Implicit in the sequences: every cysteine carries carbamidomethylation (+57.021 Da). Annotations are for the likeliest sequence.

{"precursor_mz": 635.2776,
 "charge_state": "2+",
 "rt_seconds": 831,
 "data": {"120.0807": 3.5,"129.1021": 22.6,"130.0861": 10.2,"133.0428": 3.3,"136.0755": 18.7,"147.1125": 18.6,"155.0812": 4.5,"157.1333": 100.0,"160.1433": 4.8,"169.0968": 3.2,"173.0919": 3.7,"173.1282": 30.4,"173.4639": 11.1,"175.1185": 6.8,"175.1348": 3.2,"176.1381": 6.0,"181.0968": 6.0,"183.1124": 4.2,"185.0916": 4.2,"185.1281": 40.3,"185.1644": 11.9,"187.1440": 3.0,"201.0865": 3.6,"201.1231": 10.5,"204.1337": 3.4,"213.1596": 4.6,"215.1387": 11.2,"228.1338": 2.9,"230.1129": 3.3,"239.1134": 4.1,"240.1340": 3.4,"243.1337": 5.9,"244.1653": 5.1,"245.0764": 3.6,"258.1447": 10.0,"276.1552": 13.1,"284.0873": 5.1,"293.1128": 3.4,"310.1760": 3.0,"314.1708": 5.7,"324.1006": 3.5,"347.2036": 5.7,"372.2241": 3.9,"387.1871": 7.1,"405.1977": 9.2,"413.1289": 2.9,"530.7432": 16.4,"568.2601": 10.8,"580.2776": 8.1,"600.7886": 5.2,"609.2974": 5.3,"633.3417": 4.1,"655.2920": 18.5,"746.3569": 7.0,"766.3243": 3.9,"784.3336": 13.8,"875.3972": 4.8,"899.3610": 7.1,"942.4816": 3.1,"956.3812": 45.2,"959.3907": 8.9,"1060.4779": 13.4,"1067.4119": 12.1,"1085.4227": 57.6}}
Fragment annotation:
147.11,y1
276.16,y2
405.20,y3
568.26,y4
655.29,y5
784.33,y6
899.36,y7
956.38,y8
1085.42,y9
185.13,b2
314.17,b3
129.10,y1-H2O
130.09,y1-NH3
258.14,y2-H2O
387.19,y3-H2O
766.32,y6-H2O
1067.41,y9-H2O
157.13,a2
215.14,int(LE-CO)
243.13,int(LE)
245.08,int(DE)
293.11,int(YE)
136.08,imm. Y
Interpretation: ALEGDESYEEK - 0.99
Modified residues: none
Calculated mass: 1268.5408 Da
Precursor mass error: -0.2 ppm
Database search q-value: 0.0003
Measured neutral mass: 1268.541 Da
Stretches of unproven order: A1-L2

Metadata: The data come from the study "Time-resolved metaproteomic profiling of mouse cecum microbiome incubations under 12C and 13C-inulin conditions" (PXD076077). The sample was digested using trypsin. The measurements used Orbitrap Fusion as the mass spectrometer and HCD for fragmentation.